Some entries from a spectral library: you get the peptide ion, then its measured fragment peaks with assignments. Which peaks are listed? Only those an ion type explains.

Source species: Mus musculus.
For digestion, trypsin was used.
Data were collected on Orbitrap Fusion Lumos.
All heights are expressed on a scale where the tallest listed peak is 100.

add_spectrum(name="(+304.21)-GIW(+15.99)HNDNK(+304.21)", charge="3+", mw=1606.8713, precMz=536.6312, peaks={1043.5189: (11, "b6"), 931.4886: (24, "y5"), 928.4930: (13, "b5"), 814.4515: (23, "b4"), 796.4399: (8, "b4-H2O"), 794.4309: (49, "y4"), 786.4554: (18, "a4"), 777.4012: (10, "y4-NH3"), 680.3878: (43, "y3"), 677.3919: (100, "b3"), 649.3964: (14, "a3"), 565.3616: (42, "y2"), 475.3183: (97, "b2"), 451.3186: (97, "y1"), 447.3240: (26, "a2"), 362.2350: (43, "b1"), 305.2134: (45, "tag ion"), 252.1082: (10, "int(HN)"), 110.0708: (91, "imm. H")})
Reliability: 0.90

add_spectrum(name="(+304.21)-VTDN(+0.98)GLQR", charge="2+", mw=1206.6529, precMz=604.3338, peaks={905.4885: (11, "b6"), 877.4925: (6, "a6"), 804.3820: (10, "y7"), 792.4041: (24, "b5"), 735.3829: (21, "b4"), 703.3376: (4, "y6"), 620.3568: (15, "b3"), 588.3085: (42, "y5"), 505.3311: (3, "b2"), 473.2822: (100, "y4"), 456.2555: (2, "y4-NH3"), 416.2623: (2, "y3"), 404.2822: (15, "b1"), 376.2873: (5, "a1"), 305.2137: (8, "tag ion"), 286.1503: (11, "y2-NH3"), 175.1179: (27, "y1"), 158.0919: (3, "y1-NH3")})
Reliability: 0.99